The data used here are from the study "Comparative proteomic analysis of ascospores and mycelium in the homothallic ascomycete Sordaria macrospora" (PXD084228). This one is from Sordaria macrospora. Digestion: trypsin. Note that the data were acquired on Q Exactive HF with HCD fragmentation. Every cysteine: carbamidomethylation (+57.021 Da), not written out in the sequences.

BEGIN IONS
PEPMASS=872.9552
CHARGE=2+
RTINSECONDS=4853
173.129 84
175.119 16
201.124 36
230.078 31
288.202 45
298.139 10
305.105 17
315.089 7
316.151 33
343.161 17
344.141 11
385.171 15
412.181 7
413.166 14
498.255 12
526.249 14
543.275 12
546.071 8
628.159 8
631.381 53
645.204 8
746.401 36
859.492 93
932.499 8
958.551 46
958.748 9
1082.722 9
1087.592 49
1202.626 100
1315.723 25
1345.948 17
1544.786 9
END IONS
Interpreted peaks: y1 +R at 175.12 | y2 +L at 288.20 | y5 +TLE at 631.38 | y6 +D at 746.40 | y7 +L at 859.49 | y8 +V at 958.55 | y9 +E at 1087.59 | y10 +D at 1202.63 | y11 +L at 1315.72 | y13 +DN at 1544.79 | b2 +SL at 201.12 | b3 +D at 316.15 | b5 +NL at 543.28 | b3-18 at 298.14 | b4-18 at 412.18 | b4-17 at 413.17 | b5-17 at 526.25 | a2 at 173.13 | int DN at 230.08 | int LDN at 343.16
Proposed peptides:
1. SLDNLDEVLDTLELR	99%
Molecular formula: C74H125N19O29
Intensity explained: 85%
Bond coverage: 11 of 14
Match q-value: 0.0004
Protein: ABC transporter domain-containing protein (SMACR_02792, A0A8S8ZVH1)
Protein positions: 98-112
Protein's organism: Sordaria macrospora
Measured neutral mass: 1743.896 Da
Residues the ladder does not order: S1-L2, T11-E13